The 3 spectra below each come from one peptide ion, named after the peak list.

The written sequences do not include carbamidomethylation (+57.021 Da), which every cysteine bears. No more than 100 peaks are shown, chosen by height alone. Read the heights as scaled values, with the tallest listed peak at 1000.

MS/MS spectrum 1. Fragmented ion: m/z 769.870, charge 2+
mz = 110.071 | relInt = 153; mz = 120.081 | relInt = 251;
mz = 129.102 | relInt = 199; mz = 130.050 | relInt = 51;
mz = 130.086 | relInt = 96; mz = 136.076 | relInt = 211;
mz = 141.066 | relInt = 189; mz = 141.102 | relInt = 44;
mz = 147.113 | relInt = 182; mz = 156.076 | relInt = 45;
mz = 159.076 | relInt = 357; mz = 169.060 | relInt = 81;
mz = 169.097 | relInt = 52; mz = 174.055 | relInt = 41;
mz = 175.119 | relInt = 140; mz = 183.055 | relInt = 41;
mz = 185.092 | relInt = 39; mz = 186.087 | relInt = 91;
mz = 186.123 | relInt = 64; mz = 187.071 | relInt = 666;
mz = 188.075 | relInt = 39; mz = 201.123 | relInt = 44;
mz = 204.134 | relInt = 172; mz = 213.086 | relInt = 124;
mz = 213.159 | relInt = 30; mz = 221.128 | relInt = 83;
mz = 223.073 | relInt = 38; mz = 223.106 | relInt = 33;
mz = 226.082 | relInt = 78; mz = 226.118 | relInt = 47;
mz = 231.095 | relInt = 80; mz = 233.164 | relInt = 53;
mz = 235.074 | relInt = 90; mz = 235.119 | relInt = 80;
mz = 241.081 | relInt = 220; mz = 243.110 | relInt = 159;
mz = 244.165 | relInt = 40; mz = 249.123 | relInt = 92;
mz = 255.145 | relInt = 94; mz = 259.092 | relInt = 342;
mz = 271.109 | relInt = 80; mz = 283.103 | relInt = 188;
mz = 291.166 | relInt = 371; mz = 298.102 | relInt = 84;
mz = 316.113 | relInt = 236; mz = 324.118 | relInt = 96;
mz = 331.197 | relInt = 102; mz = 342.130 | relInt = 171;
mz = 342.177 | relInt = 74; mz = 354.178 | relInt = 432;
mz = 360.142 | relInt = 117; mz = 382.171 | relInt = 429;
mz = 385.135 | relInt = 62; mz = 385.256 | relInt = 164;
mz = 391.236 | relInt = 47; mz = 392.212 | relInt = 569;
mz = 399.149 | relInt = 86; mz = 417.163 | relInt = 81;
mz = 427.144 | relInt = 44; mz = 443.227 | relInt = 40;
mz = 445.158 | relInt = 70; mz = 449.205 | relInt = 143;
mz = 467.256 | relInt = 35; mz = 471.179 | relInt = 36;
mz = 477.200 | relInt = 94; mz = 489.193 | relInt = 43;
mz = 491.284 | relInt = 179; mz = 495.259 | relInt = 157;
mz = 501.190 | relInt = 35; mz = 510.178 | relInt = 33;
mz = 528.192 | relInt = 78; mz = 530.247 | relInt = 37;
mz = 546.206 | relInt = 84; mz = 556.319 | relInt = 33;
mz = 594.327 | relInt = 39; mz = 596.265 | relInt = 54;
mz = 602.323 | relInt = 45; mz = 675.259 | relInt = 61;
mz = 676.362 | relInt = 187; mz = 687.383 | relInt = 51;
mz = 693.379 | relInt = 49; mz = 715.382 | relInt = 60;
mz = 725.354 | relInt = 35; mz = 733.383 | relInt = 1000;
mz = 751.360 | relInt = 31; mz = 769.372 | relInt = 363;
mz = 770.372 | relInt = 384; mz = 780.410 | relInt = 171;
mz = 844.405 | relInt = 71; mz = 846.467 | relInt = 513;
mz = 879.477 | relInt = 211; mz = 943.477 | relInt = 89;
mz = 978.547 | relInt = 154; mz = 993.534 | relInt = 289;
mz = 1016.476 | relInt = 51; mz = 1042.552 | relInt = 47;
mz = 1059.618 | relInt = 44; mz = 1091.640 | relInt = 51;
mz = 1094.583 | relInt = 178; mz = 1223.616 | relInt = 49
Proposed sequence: GEEETFIGGQVTSGK
Reliability: 0.99
Mods: none
Formula: C65H103N17O26
Calculated monoisotopic mass: 1537.7260 Da
Precursor neutral mass: 1537.725 Da
Assigned peaks:
m/z 147.113: y1
m/z 204.134: y2
m/z 291.166: y3
m/z 392.212: y4
m/z 491.284: y5
m/z 676.362: y7
m/z 733.383: y8
m/z 846.467: y9
m/z 993.534: y10
m/z 1094.583: y11
m/z 1223.616: y12
m/z 187.071: b2
m/z 316.113: b3
m/z 445.158: b4
m/z 546.206: b5
m/z 129.102: y1-18
m/z 130.086: y1-17
m/z 186.123: y2-18
m/z 169.060: b2-18
m/z 298.102: b3-18
m/z 427.144: b4-18
m/z 528.192: b5-18
m/z 675.259: b6-18
m/z 159.076: a2
m/z 417.163: a4
m/z 186.087: GQ internal
m/z 201.123: VT internal
m/z 213.086: ET-18 internal
m/z 221.128: TF-28 internal
m/z 231.095: ET internal
m/z 241.081: EE-18 internal
m/z 243.110: GGQ internal
m/z 249.123: TF internal
m/z 259.092: EE internal
m/z 342.130: EET-18 internal
m/z 342.177: GGQV internal
m/z 360.142: EET internal
m/z 120.081: imm. F
m/z 188.075: b2+i

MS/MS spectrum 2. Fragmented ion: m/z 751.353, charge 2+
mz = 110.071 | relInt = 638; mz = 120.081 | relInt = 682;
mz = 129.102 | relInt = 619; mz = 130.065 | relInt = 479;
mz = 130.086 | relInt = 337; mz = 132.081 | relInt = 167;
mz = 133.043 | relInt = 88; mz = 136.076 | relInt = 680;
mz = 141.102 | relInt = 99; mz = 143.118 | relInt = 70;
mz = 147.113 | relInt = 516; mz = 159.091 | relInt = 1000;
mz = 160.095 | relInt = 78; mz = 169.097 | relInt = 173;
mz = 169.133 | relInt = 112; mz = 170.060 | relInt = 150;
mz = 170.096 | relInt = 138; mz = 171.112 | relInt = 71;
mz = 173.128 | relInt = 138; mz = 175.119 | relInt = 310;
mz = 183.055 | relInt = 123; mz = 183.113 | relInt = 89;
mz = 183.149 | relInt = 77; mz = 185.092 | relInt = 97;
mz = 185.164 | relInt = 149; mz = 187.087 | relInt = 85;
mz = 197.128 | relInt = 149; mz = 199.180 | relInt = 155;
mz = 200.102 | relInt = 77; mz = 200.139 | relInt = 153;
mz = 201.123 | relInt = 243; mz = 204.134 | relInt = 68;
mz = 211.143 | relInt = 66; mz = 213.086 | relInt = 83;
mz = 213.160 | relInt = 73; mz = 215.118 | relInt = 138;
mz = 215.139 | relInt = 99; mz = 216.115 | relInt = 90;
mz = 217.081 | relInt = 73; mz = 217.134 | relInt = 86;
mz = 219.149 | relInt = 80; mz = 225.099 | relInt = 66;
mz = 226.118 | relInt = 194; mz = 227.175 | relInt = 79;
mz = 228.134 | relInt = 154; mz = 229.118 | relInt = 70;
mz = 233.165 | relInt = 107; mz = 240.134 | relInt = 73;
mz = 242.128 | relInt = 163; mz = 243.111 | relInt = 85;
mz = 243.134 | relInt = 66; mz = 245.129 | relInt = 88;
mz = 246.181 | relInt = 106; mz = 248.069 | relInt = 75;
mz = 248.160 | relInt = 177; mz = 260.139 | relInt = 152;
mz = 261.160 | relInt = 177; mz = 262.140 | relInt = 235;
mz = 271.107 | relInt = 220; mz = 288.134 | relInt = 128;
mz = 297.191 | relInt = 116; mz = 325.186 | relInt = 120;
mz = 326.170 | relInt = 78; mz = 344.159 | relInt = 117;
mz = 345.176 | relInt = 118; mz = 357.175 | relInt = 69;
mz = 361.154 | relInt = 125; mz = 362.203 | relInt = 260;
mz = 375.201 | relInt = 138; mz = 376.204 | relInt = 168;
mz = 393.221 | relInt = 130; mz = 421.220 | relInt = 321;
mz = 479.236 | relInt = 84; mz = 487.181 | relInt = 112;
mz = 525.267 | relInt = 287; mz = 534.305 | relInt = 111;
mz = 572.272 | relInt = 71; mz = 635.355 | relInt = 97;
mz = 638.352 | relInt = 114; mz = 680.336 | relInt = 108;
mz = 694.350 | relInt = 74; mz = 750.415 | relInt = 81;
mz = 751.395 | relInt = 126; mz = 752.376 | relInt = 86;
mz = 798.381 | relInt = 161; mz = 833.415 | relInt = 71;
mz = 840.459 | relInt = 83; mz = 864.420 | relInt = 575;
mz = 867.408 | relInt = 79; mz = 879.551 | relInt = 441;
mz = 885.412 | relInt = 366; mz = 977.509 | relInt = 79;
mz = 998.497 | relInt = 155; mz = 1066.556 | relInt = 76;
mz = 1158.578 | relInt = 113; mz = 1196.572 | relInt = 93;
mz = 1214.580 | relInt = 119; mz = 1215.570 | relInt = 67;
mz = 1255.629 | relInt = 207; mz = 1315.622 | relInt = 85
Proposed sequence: WTTDLSCLYNTK
Reliability: 0.99
Mods: only the fixed ones
Formula: C66H100N16O22S
Calculated monoisotopic mass: 1500.6919 Da
Precursor neutral mass: 1500.691 Da
Assigned peaks:
m/z 147.113: y1
m/z 248.160: y2
m/z 362.203: y3
m/z 525.267: y4
m/z 638.352: y5
m/z 798.381: y6
m/z 885.412: y7
m/z 998.497: y8
m/z 1214.580: y10
m/z 1315.622: y11
m/z 288.134: b2
m/z 129.102: y1-18
m/z 130.086: y1-17
m/z 345.176: y3-17
m/z 867.408: y7-18
m/z 260.139: a2
m/z 361.154: LSC internal
m/z 133.043: imm. C(cam)
m/z 136.076: imm. Y
m/z 159.091: imm. W
m/z 160.095: imm. W+i

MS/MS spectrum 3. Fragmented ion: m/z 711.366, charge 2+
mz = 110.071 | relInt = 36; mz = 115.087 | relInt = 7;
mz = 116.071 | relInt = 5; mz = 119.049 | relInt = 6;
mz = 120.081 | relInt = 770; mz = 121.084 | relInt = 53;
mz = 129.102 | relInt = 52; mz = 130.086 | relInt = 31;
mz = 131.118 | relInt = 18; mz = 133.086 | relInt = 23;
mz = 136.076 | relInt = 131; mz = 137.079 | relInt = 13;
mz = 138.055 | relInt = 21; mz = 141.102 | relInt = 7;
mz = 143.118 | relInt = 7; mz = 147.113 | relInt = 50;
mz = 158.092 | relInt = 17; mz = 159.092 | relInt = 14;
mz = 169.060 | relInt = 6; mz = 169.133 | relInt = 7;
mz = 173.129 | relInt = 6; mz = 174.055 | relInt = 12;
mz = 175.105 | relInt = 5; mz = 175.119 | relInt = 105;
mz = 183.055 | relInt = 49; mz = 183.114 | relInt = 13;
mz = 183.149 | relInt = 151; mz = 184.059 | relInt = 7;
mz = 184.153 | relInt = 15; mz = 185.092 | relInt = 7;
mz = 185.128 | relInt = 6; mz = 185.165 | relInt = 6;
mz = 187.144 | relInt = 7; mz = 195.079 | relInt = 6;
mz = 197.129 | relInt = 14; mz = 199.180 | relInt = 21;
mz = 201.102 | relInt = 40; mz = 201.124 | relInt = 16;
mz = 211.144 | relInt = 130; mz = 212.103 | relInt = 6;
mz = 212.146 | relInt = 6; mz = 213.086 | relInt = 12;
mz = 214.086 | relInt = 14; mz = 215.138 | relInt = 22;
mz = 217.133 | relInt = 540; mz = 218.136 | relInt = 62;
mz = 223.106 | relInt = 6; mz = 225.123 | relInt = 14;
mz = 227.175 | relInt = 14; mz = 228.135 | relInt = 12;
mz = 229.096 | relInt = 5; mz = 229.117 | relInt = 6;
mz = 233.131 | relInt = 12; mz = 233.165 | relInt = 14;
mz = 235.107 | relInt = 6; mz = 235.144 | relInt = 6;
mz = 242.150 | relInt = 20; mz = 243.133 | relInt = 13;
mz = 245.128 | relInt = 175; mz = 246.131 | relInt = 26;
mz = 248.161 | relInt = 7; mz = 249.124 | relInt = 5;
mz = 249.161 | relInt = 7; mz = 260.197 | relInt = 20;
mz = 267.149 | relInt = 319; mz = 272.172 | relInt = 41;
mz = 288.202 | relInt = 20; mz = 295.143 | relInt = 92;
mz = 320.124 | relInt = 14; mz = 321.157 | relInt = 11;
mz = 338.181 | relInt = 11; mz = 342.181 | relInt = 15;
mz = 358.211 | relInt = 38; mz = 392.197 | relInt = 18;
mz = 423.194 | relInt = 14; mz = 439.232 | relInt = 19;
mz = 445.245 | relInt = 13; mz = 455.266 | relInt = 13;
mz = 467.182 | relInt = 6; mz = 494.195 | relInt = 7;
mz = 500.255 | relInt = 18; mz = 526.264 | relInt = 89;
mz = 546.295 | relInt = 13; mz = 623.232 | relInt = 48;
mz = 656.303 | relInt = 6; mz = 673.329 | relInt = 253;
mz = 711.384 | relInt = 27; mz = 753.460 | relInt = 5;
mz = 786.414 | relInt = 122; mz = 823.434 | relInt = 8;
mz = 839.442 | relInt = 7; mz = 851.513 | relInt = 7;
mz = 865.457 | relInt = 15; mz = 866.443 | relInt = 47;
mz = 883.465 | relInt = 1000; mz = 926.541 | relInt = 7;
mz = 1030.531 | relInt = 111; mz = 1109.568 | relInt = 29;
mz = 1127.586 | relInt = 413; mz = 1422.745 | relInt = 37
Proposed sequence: FFPFPLFSTYR
Reliability: 0.99
Mods: none
Formula: C74H96N14O15
Calculated monoisotopic mass: 1420.7180 Da
Precursor neutral mass: 1420.717 Da
Assigned peaks:
m/z 175.119: y1
m/z 338.181: y2
m/z 439.232: y3
m/z 526.264: y4
m/z 673.329: y5
m/z 786.414: y6
m/z 883.465: y7
m/z 1030.531: y8
m/z 1127.586: y9
m/z 295.143: b2
m/z 392.197: b3
m/z 158.092: y1-17
m/z 321.157: y2-17
m/z 656.303: y5-17
m/z 865.457: y7-18
m/z 866.443: y7-17
m/z 1109.568: y9-18
m/z 267.149: a2
m/z 183.149: PL-28 internal
m/z 211.144: PL internal
m/z 217.133: FP-28 internal
m/z 235.107: FS internal
m/z 245.128: FP internal
m/z 342.181: PFP internal
m/z 358.211: FPL internal
m/z 445.245: PLFS internal
m/z 455.266: PFPL internal
m/z 546.295: PLFST internal
m/z 120.081: imm. F
m/z 136.076: imm. Y
m/z 121.084: imm. F+i
m/z 137.079: imm. Y+i
m/z 184.153: PL-28 internal+i
m/z 212.146: PL internal+i
m/z 218.136: FP-28 internal+i
m/z 246.131: FP internal+i

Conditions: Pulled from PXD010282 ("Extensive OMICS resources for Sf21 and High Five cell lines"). The study covers Spodoptera frugiperda and Trichoplusia ni. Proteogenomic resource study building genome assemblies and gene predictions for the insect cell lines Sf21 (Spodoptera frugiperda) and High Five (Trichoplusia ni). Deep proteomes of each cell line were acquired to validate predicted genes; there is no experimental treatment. Enzyme used for proteolysis: trypsin. Peaks come from MaxQuant's processed lists, in which most multiply charged fragments are given as 1+.